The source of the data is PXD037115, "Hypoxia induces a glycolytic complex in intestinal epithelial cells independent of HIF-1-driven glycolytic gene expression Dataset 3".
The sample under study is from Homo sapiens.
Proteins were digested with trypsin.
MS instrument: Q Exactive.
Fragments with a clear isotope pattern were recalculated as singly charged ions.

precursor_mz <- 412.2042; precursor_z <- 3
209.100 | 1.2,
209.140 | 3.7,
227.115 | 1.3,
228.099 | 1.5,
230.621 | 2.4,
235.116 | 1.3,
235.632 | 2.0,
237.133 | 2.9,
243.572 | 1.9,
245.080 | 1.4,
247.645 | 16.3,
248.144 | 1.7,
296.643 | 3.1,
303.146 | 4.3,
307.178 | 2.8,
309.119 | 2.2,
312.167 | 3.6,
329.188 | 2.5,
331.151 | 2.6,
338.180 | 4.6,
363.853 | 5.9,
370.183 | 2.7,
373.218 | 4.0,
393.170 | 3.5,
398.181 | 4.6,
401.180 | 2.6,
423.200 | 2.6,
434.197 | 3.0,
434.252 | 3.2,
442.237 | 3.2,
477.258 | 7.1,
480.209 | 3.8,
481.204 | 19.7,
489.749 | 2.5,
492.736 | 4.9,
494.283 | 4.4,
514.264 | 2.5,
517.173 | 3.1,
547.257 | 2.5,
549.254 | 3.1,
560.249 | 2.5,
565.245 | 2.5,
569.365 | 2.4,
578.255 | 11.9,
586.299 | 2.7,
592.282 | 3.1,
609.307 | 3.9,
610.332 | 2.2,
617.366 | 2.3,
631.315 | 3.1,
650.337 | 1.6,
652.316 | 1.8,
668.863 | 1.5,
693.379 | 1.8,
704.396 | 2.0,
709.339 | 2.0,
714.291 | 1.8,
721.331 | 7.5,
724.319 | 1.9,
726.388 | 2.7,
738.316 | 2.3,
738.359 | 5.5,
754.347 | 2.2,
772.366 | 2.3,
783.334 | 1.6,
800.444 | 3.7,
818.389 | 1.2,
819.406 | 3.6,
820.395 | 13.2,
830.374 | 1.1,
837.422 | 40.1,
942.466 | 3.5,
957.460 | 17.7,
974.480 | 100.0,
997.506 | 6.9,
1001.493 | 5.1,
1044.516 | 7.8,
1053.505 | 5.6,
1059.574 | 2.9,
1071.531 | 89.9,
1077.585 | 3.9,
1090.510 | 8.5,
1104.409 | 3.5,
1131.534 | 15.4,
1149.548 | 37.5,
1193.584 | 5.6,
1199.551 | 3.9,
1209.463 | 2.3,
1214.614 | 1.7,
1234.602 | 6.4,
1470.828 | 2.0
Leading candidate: YPHVEDYRR (99%)
Theoretical neutral mass: 1233.5891 Da
Precursor error: +1.4 ppm
Backbone bonds with an ion: 6 of 8
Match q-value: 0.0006
Organism: Homo sapiens
Precursor neutral mass: 1233.591 Da
Residues whose order the peaks leave open: Y7-R9
Marked peaks: 209.140 is int(HV-28); 237.133 is int(HV); 247.645 is y3^2; 296.643 is y4-17^2; 370.183 is a3; 398.181 is b3; 477.258 is y3-17; 481.204 is int(HVED); 494.283 is y3; 578.255 is int(PHVED); 592.282 is y4-17; 609.307 is y4; 721.331 is y5-17; 738.359 is y5; 819.406 is y6-18; 820.395 is y6-17; 837.422 is y6; 957.460 is y7-17; 974.480 is y7; 1071.531 is y8; 1234.602 is p